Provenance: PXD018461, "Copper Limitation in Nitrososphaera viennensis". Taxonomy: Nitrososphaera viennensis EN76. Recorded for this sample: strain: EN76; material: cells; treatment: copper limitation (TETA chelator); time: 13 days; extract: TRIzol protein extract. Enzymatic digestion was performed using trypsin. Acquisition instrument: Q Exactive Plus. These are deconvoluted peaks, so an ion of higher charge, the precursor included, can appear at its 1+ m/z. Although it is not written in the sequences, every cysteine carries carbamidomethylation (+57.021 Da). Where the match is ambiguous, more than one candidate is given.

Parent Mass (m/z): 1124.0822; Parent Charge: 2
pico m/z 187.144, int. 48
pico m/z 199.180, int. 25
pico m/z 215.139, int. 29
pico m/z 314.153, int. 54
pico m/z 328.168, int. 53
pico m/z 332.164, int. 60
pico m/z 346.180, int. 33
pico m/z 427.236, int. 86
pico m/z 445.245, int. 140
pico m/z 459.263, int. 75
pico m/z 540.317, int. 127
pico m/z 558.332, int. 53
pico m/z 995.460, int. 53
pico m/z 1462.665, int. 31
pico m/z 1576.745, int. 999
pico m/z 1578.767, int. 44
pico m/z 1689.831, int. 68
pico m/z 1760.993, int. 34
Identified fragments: {"187.144": "TI-CO internal", "215.139": "TI internal", "314.153": "b3-H2O", "328.168": "MTI-H2O internal", "332.164": "b3", "346.180": "MTI internal", "427.236": "b4-H2O", "445.245": "b4", "459.263": "MTII internal", "540.317": "b5-H2O", "558.332": "b5", "995.460": "y9", "1462.665": "y14-NH3", "1576.745": "y15", "1689.831": "y16"}
Potential peptides:
* VMTIILPGEQVASIEEFEGGK (90%)
Modifications: none | Molecular formula: C100H163N23O33S | Monoisotopic mass: 2246.1504 Da | Mass error: -0.3 ppm | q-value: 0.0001 | Precursor neutral mass: 2246.150 Da